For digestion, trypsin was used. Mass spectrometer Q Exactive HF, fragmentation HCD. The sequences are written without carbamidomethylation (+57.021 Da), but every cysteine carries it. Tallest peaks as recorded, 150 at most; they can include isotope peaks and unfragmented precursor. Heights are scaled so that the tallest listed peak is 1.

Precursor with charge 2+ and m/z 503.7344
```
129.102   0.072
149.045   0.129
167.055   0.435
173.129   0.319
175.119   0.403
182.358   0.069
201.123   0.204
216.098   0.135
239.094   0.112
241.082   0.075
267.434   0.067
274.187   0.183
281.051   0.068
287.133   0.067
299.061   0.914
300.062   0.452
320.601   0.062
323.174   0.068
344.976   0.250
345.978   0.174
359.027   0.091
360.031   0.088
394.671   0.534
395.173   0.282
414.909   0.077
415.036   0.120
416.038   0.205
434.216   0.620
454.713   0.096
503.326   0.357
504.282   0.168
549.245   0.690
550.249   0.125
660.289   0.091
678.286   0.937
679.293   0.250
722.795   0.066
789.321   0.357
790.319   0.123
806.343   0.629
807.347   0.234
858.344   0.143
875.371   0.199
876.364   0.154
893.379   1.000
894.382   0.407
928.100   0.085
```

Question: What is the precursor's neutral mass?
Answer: The m/z less the proton mass (1.00728), all multiplied by 2, is 1005.454 Da.

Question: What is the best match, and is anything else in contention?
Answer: LSQEDCVR
Assignment confidence: 0.99
Could also be: none in contention

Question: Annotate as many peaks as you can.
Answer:
173.13 → a2
175.12 → y1
201.12 → b2
216.10 → internal SQ
274.19 → y2
394.67 → y6-H2O++
395.17 → y6-H2O++ M+1
434.22 → y3
549.25 → y4
550.25 → y4 M+1
678.29 → y5
679.29 → y5 M+1
789.32 → y6-NH3
790.32 → y6-NH3 M+1
806.34 → y6
807.35 → y6 M+1
875.37 → y7-H2O
893.38 → y7
894.38 → y7 M+1

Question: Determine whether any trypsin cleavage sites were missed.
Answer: No site was missed.

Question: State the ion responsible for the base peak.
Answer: Peak m/z 893.379 -> y7: the last 7 residues (SQEDCVR), charge 1+.

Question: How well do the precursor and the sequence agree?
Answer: m/z calculated: 503.7347. Resulting error: -0.7 ppm.

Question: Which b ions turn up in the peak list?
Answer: b2.